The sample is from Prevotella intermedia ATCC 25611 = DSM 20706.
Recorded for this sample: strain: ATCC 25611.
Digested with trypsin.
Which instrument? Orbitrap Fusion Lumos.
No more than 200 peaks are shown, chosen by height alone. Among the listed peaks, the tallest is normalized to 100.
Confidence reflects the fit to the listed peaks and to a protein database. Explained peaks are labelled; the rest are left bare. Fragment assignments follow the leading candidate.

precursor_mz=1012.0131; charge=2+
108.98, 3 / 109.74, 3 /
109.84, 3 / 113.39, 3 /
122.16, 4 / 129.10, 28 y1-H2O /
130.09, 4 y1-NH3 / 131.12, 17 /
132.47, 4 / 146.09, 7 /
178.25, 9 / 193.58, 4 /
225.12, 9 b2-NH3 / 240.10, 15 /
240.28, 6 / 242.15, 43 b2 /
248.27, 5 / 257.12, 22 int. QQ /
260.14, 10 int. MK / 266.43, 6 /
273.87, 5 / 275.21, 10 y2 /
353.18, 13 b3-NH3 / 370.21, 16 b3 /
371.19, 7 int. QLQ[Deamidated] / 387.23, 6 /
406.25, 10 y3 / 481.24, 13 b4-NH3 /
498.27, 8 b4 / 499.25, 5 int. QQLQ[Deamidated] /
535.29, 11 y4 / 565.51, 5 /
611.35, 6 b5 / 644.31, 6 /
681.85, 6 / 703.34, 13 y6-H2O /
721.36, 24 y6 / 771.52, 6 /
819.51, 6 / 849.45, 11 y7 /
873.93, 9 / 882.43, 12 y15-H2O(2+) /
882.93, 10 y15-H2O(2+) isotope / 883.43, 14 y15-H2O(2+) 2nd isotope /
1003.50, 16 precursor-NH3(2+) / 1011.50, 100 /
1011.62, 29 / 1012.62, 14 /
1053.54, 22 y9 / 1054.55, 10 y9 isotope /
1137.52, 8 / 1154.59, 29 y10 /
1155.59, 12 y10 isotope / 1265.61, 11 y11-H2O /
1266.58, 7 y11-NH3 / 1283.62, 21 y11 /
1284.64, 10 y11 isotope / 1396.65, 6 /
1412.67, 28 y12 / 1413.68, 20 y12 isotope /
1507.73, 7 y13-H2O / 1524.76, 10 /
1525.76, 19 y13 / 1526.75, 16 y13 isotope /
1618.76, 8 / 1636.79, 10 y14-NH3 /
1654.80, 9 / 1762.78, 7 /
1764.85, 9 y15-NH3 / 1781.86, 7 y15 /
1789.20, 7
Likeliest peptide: LQQQLQ[Deamidated]ETGFKGEEMKK
Probability correct: 0.99
Chemical formula: C87H143N23O30S
Matched intensity: 62%
Bond coverage: 12 of 16
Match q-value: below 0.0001
Neutral mass: 2022.012 Da
Order not fixed by the main ion series: L1-Q2, G9-F10, G12-E13